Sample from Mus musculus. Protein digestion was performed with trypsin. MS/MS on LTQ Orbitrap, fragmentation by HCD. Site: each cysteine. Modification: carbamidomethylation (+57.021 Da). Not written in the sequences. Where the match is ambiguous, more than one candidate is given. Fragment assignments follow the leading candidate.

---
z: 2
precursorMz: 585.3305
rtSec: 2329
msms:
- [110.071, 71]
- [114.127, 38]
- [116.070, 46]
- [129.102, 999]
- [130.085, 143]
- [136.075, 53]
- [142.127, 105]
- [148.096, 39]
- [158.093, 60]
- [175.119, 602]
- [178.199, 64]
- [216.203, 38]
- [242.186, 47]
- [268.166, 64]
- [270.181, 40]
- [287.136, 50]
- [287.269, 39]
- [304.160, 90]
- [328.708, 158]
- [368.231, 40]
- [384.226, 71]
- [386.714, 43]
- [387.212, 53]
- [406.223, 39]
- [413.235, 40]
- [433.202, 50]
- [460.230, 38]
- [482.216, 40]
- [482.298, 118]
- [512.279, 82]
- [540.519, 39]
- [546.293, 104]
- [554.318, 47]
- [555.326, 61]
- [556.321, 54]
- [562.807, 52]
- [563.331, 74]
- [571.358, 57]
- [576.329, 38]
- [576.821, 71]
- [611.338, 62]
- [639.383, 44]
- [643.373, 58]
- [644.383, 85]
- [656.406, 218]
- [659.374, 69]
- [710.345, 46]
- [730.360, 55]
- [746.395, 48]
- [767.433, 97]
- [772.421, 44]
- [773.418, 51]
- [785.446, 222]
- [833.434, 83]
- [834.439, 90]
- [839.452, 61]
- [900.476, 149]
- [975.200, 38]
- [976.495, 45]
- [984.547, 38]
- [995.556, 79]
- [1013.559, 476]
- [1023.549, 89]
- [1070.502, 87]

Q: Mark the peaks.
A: 129.102 is a_1; 158.093 is y_1-NH3; 175.119 is y_1; 242.186 is a_2; 270.181 is b_2; 328.708 is y_5++; 384.226 is b_6++; 482.298 is internal-PK(me2)LD; 576.329 is p-H2O++; 576.821 is p-NH3++; 639.383 is y_5-NH3; 656.406 is y_5; 767.433 is b_6; 785.446 is y_6; 900.476 is y_7; 995.556 is b_8; 1013.559 is y_8

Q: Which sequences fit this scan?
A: (me2)-QLDEPK(me2)LDR
Probability correct: 90%